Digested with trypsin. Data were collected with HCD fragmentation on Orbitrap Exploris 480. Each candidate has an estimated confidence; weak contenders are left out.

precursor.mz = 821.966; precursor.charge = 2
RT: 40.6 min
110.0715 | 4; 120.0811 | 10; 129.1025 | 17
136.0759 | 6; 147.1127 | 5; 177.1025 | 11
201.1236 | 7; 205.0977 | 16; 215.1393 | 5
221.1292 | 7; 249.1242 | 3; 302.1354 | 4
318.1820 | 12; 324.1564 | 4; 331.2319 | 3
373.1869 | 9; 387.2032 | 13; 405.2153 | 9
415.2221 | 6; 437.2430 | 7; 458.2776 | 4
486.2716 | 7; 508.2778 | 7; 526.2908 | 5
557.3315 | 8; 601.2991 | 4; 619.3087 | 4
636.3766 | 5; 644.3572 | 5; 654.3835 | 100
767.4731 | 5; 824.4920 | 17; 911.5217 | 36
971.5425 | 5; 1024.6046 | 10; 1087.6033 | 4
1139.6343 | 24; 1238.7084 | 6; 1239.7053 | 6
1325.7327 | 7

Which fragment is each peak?
y1 at 147.11, y3 at 331.23, y5 at 557.33, y6 at 654.38, y7 at 767.47, y8 at 824.49, y9 at 911.52, y10 at 1024.60, y11 at 1139.63, y12 at 1238.71, y13 at 1325.73, b2 at 205.10, b3 at 318.18, b4 at 405.22, b6 at 619.31, y1-H2O at 129.10, y2-NH3 at 201.12, y6-H2O at 636.38, b4-H2O at 387.20, b5-H2O at 486.27, b6-H2O at 601.30, a2 at 177.10, int SVD at 302.14, int PPE at 324.16, int LSVD at 415.22, int LPPE at 437.24, int PPELA at 508.28, immonium F at 120.08, y12 13C at 1239.71

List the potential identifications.
GFLSVDISGLPPELAK
Reliability: high, 90%

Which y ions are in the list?
y1, y3, y5, y6, y7, y8, y9, y10, y11, y12 and y13.

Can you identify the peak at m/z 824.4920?
At m/z 824.4920 the ion is y8, which denotes the last 8 residues (GLPPELAK), charge 1+.

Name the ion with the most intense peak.
m/z 654.3835 is y6: the last 6 residues (PPELAK), charge 1+.

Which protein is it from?
SUF system FeS cluster assembly SufBD core domain-containing protein (MMP1169, Q6LY24, Methanococcus maripaludis), residues 379 to 394.